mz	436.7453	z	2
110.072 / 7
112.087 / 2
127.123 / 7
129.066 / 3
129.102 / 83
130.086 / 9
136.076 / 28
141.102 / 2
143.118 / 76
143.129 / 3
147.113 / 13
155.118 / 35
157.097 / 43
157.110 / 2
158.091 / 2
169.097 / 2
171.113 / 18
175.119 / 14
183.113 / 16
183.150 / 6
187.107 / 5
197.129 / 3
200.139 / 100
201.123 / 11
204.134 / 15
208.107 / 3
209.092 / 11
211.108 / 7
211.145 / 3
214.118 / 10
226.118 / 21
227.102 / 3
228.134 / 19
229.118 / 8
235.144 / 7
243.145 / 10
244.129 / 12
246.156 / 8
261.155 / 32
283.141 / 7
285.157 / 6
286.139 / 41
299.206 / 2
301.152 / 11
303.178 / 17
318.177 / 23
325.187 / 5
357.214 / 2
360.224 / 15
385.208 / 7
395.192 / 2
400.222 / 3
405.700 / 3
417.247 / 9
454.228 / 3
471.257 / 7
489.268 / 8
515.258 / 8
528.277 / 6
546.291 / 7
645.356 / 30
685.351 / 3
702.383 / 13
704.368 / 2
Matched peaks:
147.113	y1
261.155	y2
360.224	y3
546.291	y4
645.356	y5
702.383	y6
171.113	b2
228.134	b3
129.102	y1-H2O
130.086	y1-NH3
243.145	y2-H2O
244.129	y2-NH3
528.277	y4-H2O
685.351	y6-NH3
143.118	a2
200.139	a3
385.208	internal VE(cam)V
Best hit: AVGVE(cam)VNK [70%]

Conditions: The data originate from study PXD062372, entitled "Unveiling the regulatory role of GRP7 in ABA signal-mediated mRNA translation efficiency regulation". Source organism: Arabidopsis thaliana. The peptides result from digestion with trypsin. Fragmentation used: HCD.